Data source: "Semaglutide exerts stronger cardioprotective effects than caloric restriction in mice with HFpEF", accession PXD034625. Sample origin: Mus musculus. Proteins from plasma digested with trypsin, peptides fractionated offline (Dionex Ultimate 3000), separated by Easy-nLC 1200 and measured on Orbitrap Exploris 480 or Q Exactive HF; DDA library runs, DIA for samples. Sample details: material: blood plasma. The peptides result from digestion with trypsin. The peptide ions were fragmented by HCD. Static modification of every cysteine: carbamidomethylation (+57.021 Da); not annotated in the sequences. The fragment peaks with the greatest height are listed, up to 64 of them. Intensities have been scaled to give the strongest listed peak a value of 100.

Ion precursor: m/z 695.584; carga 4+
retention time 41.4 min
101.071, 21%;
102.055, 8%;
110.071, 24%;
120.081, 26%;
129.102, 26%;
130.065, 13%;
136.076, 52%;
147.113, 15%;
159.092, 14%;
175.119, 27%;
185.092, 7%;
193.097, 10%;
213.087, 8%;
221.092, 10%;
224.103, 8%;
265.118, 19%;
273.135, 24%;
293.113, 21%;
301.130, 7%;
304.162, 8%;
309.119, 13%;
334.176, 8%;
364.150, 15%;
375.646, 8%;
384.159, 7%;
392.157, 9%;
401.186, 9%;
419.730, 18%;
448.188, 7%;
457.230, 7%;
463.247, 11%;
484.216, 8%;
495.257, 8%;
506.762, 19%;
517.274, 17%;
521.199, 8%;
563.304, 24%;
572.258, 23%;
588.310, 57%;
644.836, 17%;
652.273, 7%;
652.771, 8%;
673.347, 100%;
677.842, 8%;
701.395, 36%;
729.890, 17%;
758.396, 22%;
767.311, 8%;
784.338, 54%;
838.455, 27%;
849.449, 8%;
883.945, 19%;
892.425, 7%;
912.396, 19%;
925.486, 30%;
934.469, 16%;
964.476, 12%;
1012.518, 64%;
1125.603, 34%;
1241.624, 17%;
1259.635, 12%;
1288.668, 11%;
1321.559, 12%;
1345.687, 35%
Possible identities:
1. NWRDPDQTD[Dehydrated]GPGLGYLSSHIANVER [0.80]
2. something else [0.20]
Neutral mass: 2778.307 Da
Ions assigned: 175.119 y1 | 304.162 y2 | 517.274 y4 | 588.310 y5 | 701.395 y6 | 838.455 y7 | 419.730 y7^2+ | 925.486 y8 | 463.247 y8^2+ | 1012.518 y9 | 506.762 y9^2+ | 1125.603 y10 | 563.304 y10^2+ | 1288.668 y11 | 644.836 y11^2+ | 1345.687 y12 | 673.347 y12^2+ | 729.890 y13^2+ | 758.396 y14^2+ | 883.945 y17^2+ | 934.469 y18^2+ | 301.130 b2 | 457.230 b3 | 572.258 b4 | 784.338 b6 | 912.396 b7 | 1321.559 b12 | 767.311 b6-NH3 | 384.159 b6-NH3^2+ | 448.188 b7-NH3^2+ | 652.771 b12-NH3^2+ | 273.135 a2 | 185.092 internal DP-CO | 193.097 internal GY-CO | 213.087 internal DP | 221.092 internal GY | 309.119 internal D[Dehydrated]GPG | 334.176 internal LGY | 484.216 internal RDPD | 101.071 imm Q | 102.055 imm E | 110.071 imm H | 136.076 imm Y | 159.092 imm W